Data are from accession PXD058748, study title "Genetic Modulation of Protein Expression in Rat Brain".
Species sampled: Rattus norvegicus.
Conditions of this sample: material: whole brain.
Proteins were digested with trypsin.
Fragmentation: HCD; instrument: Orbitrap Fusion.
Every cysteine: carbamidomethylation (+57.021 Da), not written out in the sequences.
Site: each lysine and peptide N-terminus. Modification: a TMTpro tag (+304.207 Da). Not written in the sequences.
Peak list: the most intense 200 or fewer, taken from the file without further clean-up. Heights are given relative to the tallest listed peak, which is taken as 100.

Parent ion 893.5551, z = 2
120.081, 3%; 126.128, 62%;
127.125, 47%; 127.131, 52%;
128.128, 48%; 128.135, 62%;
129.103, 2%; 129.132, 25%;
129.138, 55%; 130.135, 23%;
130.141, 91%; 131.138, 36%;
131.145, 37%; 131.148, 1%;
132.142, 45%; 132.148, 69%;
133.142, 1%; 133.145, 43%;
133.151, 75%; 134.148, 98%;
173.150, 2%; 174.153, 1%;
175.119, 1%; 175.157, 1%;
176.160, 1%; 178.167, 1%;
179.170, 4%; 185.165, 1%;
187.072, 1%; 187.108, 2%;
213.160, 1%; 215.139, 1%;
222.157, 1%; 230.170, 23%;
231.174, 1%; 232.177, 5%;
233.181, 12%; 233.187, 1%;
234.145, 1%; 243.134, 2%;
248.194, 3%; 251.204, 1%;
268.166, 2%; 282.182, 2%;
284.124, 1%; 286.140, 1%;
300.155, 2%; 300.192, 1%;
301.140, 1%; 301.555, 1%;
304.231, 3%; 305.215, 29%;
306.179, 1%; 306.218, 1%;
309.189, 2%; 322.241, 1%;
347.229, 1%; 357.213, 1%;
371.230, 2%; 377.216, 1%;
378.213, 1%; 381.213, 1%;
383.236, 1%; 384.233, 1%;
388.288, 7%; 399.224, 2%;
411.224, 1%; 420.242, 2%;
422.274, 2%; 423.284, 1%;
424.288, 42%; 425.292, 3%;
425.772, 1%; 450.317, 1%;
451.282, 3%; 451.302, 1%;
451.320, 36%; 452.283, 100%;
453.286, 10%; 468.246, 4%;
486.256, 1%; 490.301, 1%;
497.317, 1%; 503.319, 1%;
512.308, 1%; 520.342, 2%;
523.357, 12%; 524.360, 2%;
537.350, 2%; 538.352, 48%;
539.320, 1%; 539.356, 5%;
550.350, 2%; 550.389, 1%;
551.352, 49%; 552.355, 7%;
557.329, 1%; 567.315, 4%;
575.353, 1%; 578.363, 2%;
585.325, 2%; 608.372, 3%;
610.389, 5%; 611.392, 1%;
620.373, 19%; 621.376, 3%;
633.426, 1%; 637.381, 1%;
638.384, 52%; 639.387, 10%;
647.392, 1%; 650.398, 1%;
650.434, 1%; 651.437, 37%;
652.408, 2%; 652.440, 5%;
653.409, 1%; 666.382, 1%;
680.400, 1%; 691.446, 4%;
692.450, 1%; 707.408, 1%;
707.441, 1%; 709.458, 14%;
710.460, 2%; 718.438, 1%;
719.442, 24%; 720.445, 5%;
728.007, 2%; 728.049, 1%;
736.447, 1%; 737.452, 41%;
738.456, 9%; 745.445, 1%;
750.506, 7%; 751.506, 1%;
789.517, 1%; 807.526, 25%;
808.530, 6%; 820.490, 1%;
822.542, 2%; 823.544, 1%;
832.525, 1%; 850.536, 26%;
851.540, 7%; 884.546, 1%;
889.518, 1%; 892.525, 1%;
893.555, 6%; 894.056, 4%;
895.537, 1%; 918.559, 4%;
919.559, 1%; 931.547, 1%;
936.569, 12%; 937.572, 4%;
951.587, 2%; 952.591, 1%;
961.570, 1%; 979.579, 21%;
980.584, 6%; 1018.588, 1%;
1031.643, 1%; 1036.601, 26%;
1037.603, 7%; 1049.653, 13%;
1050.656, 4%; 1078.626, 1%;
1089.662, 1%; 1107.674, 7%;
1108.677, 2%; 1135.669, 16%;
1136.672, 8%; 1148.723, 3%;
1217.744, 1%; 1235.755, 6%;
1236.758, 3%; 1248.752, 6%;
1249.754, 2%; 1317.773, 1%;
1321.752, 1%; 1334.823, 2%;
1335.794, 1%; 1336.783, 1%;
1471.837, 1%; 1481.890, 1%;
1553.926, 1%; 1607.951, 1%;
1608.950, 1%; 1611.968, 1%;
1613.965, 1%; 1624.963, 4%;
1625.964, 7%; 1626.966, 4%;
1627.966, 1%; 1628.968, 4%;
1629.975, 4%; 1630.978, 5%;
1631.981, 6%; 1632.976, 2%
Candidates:
1. FVSVLEGVLSK: firm
Modifications: only the fixed ones | Precursor error: +3.3 ppm | Matched intensity: 90% | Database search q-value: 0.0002 | Precursor neutral mass: 1785.096 Da
Fragment ions: 120.081 imm(F) | 126.128 tag reporter | 127.125 tag reporter | 127.131 tag reporter | 128.128 tag reporter | 128.135 tag reporter | 129.132 tag reporter | 129.138 tag reporter | 130.135 tag reporter | 130.141 tag reporter | 131.138 tag reporter | 131.145 tag reporter | 131.148 tag reporter | 132.142 tag reporter | 132.148 tag reporter | 133.142 tag reporter | 133.145 tag reporter | 133.151 tag reporter | 134.148 tag reporter | 185.165 internal-VL-CO | 187.072 internal-EG | 187.108 internal-VS | 213.160 internal-VL | 215.139 internal-LE-CO | 243.134 internal-LE | 282.182 internal-SVL-H2O | 286.140 internal-EGV | 300.155 internal-LEG | 300.192 internal-SVL | 305.215 whole tag | 306.218 whole tag M+1 | 357.213 internal-GVLS | 399.224 internal-VLEG | 424.288 a1 | 425.292 a1 M+1 | 451.320 y1 | 452.283 b1 | 453.286 b1 M+1 | 520.342 y2-H2O | 523.357 a2 | 524.360 a2 M+1 | 538.352 y2 | 539.356 y2 M+1 | 551.352 b2 | 552.355 b2 M+1 | 610.389 a3 | 611.392 a3 M+1 | 620.373 b3-H2O | 621.376 b3-H2O M+1 | 633.426 y3-H2O | 638.384 b3 | 639.387 b3 M+1 | 651.437 y3 | 652.440 y3 M+1 | 709.458 a4 | 710.460 a4 M+1 | 719.442 b4-H2O | 720.445 b4-H2O M+1 | 737.452 b4 | 738.456 b4 M+1 | 750.506 y4 | 751.506 y4 M+1 | 789.517 y5-H2O | 807.526 y5 | 808.530 y5 M+1 | 822.542 a5 | 823.544 a5 M+1 | 832.525 b5-H2O | 850.536 b5 | 851.540 b5 M+1 | 884.546 prec-H2O²⁺ | 893.555 prec²⁺ | 894.056 prec²⁺ M+1 | 918.559 y6-H2O | 919.559 y6-H2O M+1 | 936.569 y6 | 937.572 y6 M+1 | 951.587 a6 | 952.591 a6 M+1 | 961.570 b6-H2O | 979.579 b6 | 980.584 b6 M+1 | 1018.588 b7-H2O | 1031.643 y7-H2O | 1036.601 b7 | 1037.603 b7 M+1 | 1049.653 y7 | 1050.656 y7 M+1 | 1107.674 a8 | 1108.677 a8 M+1 | 1135.669 b8 | 1136.672 b8 M+1 | 1148.723 y8 | 1217.744 y9-H2O | 1235.755 y9 | 1236.758 y9 M+1 | 1248.752 b9 | 1249.754 b9 M+1 | 1317.773 b10-H2O | 1334.823 y10 | 1335.794 b10